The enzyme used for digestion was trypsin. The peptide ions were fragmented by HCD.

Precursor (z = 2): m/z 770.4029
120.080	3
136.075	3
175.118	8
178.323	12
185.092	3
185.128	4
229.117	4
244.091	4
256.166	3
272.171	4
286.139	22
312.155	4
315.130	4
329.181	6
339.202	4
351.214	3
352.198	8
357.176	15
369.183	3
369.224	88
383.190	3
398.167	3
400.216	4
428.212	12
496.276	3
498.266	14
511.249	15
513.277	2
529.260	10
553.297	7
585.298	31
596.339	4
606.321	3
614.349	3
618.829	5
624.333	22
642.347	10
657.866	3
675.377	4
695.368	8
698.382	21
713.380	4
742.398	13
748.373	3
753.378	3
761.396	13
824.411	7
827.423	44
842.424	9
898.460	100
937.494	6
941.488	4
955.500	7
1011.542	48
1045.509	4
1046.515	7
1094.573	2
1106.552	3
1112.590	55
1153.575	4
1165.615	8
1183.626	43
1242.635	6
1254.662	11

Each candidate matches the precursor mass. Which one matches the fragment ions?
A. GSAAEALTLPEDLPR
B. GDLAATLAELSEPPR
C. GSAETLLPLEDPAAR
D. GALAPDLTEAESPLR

Answer: B
Matches (b and y ions) = 3 for A, 20 for B, 3 for C and 1 for D.

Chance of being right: 99%
Ions assigned: y(1) = 175.118, y(2) = 272.171, y(3) = 369.224, y(4) = 498.266, y(5) = 585.298, y(6) = 698.382, y(7) = 827.423, y(8) = 898.460, y(9) = 1011.542, y(10) = 1112.590, y(11) = 1183.626, y(12) = 1254.662, b(3) = 286.139, b(4) = 357.176, b(5) = 428.212, b(6) = 529.260, b(7) = 642.347, b(8) = 713.380, b(9) = 842.424, b(10) = 955.500, y(3)-H2O = 351.214, y(3)-NH3 = 352.198, y(10)-H2O = 1094.573, y(11)-H2O = 1165.615, y(12)-H2O^2+ = 618.829, y(13)-H2O^2+ = 675.377, b(6)-H2O = 511.249, b(7)-H2O = 624.333, b(8)-H2O = 695.368, b(9)-H2O = 824.411, b(10)-H2O = 937.494, b(12)-H2O = 1153.575, a(4) = 329.181, a(5) = 400.216, a(7) = 614.349, parent-H2O^2+ = 761.396, int(LA) = 185.128, int(DL) = 229.117, int(LAA) = 256.166